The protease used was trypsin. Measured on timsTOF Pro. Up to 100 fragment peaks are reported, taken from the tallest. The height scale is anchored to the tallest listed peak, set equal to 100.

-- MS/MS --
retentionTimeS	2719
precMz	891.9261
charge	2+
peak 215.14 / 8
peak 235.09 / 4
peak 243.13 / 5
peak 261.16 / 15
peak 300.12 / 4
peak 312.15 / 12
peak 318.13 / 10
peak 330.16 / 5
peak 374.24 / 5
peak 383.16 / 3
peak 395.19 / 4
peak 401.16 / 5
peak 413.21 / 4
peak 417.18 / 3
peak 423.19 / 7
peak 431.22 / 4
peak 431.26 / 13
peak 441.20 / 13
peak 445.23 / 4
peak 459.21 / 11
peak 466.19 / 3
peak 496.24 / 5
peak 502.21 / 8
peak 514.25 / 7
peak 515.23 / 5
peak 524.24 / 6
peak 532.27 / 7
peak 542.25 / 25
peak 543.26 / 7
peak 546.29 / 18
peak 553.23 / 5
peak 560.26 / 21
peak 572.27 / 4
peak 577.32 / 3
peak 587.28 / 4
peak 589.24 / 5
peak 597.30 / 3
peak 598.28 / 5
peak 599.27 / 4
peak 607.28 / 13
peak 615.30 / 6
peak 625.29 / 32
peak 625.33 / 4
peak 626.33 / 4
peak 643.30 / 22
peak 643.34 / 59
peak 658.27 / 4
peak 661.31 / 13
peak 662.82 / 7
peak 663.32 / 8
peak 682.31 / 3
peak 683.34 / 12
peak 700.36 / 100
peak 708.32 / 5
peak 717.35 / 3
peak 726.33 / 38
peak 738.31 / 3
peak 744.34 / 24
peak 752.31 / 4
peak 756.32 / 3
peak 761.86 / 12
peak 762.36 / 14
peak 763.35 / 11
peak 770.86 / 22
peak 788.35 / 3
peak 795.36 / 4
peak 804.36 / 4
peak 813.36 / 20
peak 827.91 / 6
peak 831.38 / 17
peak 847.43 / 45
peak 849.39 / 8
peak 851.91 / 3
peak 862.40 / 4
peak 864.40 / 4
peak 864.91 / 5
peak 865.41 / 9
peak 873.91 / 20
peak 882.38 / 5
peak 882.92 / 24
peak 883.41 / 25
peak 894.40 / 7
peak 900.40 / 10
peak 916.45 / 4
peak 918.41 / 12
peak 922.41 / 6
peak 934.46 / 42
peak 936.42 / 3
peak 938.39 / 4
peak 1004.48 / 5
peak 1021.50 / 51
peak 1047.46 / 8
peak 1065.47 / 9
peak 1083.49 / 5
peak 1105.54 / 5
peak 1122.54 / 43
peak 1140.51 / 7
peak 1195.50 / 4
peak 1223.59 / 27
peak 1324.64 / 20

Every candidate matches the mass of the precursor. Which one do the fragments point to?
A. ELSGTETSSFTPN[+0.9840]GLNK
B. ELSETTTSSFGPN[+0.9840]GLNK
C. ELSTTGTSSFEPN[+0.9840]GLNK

(B)
Matched b and y ions by option: 9 for A, 24 for B and 12 for C.

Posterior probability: 98%
Marked peaks: y7 700.36, y6 643.34, y10 1021.50, y8 847.43, y11 1122.54, y9 934.46, y12 1223.59, parent-NH3++ 883.41, b5-H2O 542.25, parent-H2O++ 882.92, b7-H2O 744.34, b6-H2O 643.30, y15++ 770.86, b5 560.26, y13 1324.64, y5 546.29, b8-H2O 831.38, y2 261.16, b7 762.36, b6 661.31, y4 431.26, b4-H2O 441.20, b9-H2O 918.41, b3-H2O 312.15, y15-H2O++ 761.86, y7-NH3 683.34, b4 459.21, int(SET) 318.13, b10-H2O 1065.47, y13++ M+1 663.32, a2 215.14, b8 849.39, a5 532.27, int(TSSF) 423.19, y13++ 662.82, b11 1140.51, b3 330.16, y3 374.24, y10-NH3 1004.48, b10 1083.49, b2 243.13, y9-H2O 916.45, y6-NH3 626.33, int(SET-H2O) 300.12, b9 936.42, int(FGPN[+0.9840]) 417.18